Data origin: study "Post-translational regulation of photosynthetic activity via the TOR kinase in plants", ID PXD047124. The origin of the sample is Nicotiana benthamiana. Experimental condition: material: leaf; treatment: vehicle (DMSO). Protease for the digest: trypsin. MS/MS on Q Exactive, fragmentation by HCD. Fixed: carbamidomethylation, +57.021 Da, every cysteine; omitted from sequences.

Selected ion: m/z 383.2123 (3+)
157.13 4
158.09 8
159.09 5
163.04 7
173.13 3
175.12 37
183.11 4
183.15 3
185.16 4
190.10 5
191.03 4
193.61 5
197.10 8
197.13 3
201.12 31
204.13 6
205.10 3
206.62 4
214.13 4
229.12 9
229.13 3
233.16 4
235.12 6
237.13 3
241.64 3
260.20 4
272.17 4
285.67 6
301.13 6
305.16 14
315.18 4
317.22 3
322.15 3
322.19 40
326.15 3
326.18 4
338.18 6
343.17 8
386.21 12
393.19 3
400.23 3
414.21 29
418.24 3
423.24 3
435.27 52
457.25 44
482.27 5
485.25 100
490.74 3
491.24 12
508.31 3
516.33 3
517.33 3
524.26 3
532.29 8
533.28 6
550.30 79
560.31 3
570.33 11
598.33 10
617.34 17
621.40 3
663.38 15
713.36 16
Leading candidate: GREAALDLFR
Probability correct: 0.50
Competing matches: GREAALDIFR (0.50)
The sequence fits with Ile and with Leu.
Precursor neutral mass: 1146.615 Da
Peak labels (top candidate):
157.13 4 none
158.09 8 y_1-NH3
159.09 5 none
163.04 7 none
173.13 3 none
175.12 37 y_1
183.11 4 none
183.15 3 none
185.16 4 none
190.10 5 none
191.03 4 none
193.61 5 none
197.10 8 b_2-NH3
197.13 3 none
201.12 31 int. LD-CO
204.13 6 none
205.10 3 none
206.62 4 none
214.13 4 b_2
229.12 9 int. LD
229.13 3 none
233.16 4 none
235.12 6 none
237.13 3 none
241.64 3 none
260.20 4 none
272.17 4 none
285.67 6 none
301.13 6 none
305.16 14 y_2-NH3
315.18 4 a_3
317.22 3 none
322.15 3 none
322.19 40 y_2
326.15 3 b_3-NH3
326.18 4 none
338.18 6 none
343.17 8 b_3
386.21 12 a_4
393.19 3 none
400.23 3 none
414.21 29 b_4
418.24 3 y_3-NH3
423.24 3 none
435.27 52 y_3
457.25 44 a_5
482.27 5 none
485.25 100 b_5
490.74 3 none
491.24 12 none
508.31 3 none
516.33 3 none
517.33 3 none
524.26 3 none
532.29 8 y_4-H2O
533.28 6 none
550.30 79 y_4
560.31 3 none
570.33 11 a_6
598.33 10 b_6
617.34 17 none
621.40 3 none
663.38 15 y_5
713.36 16 b_7